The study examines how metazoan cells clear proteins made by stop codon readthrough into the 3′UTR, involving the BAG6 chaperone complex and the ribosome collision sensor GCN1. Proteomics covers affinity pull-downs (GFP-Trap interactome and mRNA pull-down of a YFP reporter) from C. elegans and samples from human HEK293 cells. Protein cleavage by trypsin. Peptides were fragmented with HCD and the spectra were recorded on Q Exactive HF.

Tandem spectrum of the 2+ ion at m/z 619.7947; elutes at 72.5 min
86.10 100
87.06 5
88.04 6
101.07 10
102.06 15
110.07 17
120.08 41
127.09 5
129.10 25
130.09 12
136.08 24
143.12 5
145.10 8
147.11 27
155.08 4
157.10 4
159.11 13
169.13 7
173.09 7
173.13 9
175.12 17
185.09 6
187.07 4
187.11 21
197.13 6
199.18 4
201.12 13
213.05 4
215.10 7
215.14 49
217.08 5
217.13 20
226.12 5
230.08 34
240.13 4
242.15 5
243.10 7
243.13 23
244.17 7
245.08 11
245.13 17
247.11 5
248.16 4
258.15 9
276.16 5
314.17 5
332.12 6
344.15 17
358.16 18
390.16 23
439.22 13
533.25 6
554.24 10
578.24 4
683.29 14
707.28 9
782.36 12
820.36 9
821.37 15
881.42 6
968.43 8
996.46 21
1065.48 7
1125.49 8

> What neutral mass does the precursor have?
Result 1237.575 Da; calc: (m/z − 1.00728) × 2.

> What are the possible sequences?
IEDVVEDYEK, 0.99

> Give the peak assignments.
y1 = 147.11 | y2 = 276.16 | y3 = 439.22 | y4 = 554.24 | y5 = 683.29 | y6 = 782.36 | y7 = 881.42 | y8 = 996.46 | y9 = 1125.49 | b2 = 243.13 | b3 = 358.16 | y1-H2O = 129.10 | y1-NH3 = 130.09 | y2-H2O = 258.15 | a2 = 215.14 | DV-CO internal = 187.11 | DV internal = 215.10 | ED-CO internal = 217.08 | ED internal = 245.08 | DVV internal = 314.17 | EDV internal = 344.15 | imm(L/I) = 86.10 | imm(D) = 88.04 | imm(E) = 102.06 | imm(Y) = 136.08

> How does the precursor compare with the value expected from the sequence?
The calculated m/z equals 619.7930; accordingly, the error equals +2.8 ppm.